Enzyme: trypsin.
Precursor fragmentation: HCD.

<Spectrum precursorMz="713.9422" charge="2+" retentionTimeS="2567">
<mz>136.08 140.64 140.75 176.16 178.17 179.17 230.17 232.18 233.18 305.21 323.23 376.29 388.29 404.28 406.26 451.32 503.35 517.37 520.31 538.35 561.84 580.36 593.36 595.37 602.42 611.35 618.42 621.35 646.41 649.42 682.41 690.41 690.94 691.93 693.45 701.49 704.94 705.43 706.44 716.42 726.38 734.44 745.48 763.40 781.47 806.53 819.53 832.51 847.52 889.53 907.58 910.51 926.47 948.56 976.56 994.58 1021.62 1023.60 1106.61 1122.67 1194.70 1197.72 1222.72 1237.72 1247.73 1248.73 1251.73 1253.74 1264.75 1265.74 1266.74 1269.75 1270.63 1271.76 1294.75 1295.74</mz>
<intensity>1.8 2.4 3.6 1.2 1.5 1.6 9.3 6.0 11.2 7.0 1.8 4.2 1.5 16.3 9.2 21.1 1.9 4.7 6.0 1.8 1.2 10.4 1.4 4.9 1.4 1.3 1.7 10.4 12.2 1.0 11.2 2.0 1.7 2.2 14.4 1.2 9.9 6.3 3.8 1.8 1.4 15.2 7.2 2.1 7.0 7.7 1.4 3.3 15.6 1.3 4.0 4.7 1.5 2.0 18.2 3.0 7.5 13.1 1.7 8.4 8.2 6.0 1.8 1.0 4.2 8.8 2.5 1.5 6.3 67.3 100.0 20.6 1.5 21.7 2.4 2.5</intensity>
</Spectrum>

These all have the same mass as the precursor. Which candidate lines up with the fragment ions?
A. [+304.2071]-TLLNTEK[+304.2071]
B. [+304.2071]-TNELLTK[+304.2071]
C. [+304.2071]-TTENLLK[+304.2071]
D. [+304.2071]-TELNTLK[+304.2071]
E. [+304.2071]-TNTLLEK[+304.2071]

E; [+304.2071]-TNTLLEK[+304.2071]. Matched ions (b and y): 6 for A, 6 for B, 4 for C, 4 for D and 12 for E.

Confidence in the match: 0.99
Assignments: intact tag at 305.21 | b1 at 406.26 | y1 at 451.32 | b2 at 520.31 | y2 at 580.36 | a3 at 593.36 | b3 at 621.35 | y3 at 693.45 | parent-H2O 2+ at 704.94 | parent-NH3 2+ at 705.43 | a4 at 706.44 | b4-H2O at 716.42 | b4 at 734.44 | y4 at 806.53 | a5 at 819.53 | b5 at 847.52 | y5 at 907.58 | a6 at 948.56 | b6 at 976.56 | y6 at 1021.62